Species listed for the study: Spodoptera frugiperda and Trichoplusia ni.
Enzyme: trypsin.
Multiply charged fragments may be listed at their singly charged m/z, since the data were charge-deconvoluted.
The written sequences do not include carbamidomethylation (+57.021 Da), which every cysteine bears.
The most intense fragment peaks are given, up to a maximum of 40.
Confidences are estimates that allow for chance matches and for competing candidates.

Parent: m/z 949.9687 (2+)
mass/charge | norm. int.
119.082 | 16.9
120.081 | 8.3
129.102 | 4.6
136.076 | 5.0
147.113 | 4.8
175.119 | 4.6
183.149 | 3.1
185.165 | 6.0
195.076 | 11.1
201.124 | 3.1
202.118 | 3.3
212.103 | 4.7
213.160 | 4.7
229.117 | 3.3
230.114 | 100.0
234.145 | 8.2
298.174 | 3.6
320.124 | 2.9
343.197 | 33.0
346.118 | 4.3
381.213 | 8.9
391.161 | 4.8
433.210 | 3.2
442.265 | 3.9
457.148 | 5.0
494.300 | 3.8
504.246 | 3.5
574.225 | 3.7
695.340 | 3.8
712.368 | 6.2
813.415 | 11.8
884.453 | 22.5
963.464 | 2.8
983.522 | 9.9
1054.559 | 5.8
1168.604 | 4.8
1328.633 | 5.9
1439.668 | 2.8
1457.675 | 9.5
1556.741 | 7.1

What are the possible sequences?
TQIVECNAVATW(+31.99)LFSK (90%)

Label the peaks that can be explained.
120.081 = imm. F, 129.102 = y1-H2O, 147.113 = y1, 185.165 = internal IV-CO, 201.124 = internal VE-CO, 202.118 = a2, 212.103 = b2-H2O, 213.160 = internal IV, 229.117 = internal VE, 230.114 = b2, 234.145 = y2, 320.124 = internal TW(+31.99), 343.197 = b3, 346.118 = internal CNA, 381.213 = y3, 391.161 = internal ATW(+31.99), 433.210 = internal TW(+31.99)L, 442.265 = b4, 494.300 = y4, 504.246 = internal ATW(+31.99)L, 695.340 = y5-NH3, 712.368 = y5, 813.415 = y6, 884.453 = y7, 983.522 = y8, 1054.559 = y9, 1168.604 = y10, 1328.633 = y11, 1439.668 = y12-H2O, 1457.675 = y12, 1556.741 = y13

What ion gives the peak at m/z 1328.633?
What appears at m/z 1328.633 is y11, namely the last 11 residues (CNAVATWLFSK), charge 1+.

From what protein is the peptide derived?
Nuclear cap-binding protein subunit 1 (LOC118273997, A0A9R0ENQ1, Spodoptera frugiperda), residues 616 to 631 (other genes whose proteins hold it: 1).

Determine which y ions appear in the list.
y1, y2, y3, y4, y5, y6, y7, y8, y9, y10, y11, y12 and y13.